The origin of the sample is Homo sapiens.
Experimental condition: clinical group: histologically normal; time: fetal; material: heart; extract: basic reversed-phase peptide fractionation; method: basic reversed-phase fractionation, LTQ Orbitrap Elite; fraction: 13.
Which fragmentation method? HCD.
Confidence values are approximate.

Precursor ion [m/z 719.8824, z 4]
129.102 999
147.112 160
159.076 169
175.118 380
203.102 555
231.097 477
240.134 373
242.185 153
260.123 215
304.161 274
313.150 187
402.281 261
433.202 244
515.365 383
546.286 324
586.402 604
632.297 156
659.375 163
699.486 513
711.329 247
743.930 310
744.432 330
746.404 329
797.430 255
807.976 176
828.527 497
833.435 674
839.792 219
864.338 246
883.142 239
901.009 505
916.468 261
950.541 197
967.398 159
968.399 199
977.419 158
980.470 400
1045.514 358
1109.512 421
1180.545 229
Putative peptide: TEEKTC(cam)DLVGEKGKESEKELALVKR - firm
Modified residues: carbamidomethylation on C6
Formula: C121H210N34O44S
Theoretical neutral mass: 2875.4961 Da
Matched intensity: 45%
Bonds covered: 13 of 24
Residues the ladder does not order: T1-E2, K4-D7, G10-E11, G13-K18, V23-K24
Identified fragments:
ion	m/z
y1	175.118
y3	402.281
y4	515.365
y5	586.402
y6	699.486
y7	828.527
y13^2+	743.930
y14^2+	807.976
y16^2+	901.009
y17^2+	950.541
y22^3+	839.792
b2	231.097
b7	864.338
b8	977.419
a2	203.102
y13^2+ isotope	744.432